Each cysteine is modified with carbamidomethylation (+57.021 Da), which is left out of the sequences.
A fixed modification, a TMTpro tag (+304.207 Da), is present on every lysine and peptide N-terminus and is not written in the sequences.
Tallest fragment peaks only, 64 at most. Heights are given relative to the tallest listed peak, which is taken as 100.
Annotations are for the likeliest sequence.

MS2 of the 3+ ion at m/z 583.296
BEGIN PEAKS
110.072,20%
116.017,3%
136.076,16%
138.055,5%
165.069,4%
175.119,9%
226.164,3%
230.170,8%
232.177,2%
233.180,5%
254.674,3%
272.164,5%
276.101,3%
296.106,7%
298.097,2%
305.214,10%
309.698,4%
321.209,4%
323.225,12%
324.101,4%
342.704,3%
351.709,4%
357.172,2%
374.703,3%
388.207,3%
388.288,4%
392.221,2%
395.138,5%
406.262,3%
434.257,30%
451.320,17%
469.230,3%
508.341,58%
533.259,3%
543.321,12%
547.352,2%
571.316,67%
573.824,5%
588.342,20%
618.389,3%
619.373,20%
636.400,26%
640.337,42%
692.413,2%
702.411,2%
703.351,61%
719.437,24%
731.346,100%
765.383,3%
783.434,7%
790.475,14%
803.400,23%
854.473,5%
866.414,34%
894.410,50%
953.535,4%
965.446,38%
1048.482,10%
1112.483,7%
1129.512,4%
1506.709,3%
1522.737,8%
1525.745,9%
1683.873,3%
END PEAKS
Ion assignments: {"731.346": "b(3)", "571.316": "b(2)", "703.351": "a(3)", "508.341": "y(2)", "894.410": "b(4)", "965.446": "b(5)", "866.414": "a(4)", "434.257": "b(1)", "636.400": "y(3)", "719.437": "y(4)-CH4SO", "619.373": "y(3)-NH3", "110.072": "immonium H", "451.320": "y(1)", "136.076": "immonium Y", "790.475": "y(5)-CH4SO", "543.321": "a(2)", "305.214": "cleaved tag", "1048.482": "b(6)-CH4SO", "1112.483": "b(6)", "296.106": "internal-CY-CO", "783.434": "y(4)", "395.138": "internal-CYA", "854.473": "y(5)", "324.101": "internal-CY", "953.535": "y(6)-CH4SO", "618.389": "y(3)-H2O", "254.674": "y(2)++", "406.262": "a(1)", "226.164": "y(1)++", "276.101": "internal-M[Oxidation]Q", "298.097": "internal-HC", "357.172": "b(3)-H2O++", "392.221": "y(4)++"}
Best match: EHCYAM[Oxidation]QGK
Estimated probability: 0.99
Modified residues: oxidation on M6; Monoisotopic mass: 1746.8679 Da; Cleavages seen: 8 of 8; Protein: Popeye domain-containing protein 3 (POPDC3, A0A9F5MPQ4); Protein's organism: Python bivittatus; Precursor neutral mass: 1746.866 Da; Order not fixed by the main ion series: none

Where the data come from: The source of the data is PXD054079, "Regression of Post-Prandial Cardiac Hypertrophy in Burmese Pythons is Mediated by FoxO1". Sample from Python bivittatus. The study asks how post-prandial cardiac hypertrophy in Burmese pythons regresses during fasting after a meal. Python ventricular tissue from several feeding timepoints (2 pythons per timepoint, 2 preparations per ventricle) was profiled by TMT-based proteomics alongside transcriptomics, and FoxO1 function was tested in cultured cardiomyocytes treated with post-fed python plasma. enzyme=trypsin. Recorded on Q Exactive HF-X. Peaks come from MaxQuant's processed lists, in which most multiply charged fragments are given as 1+.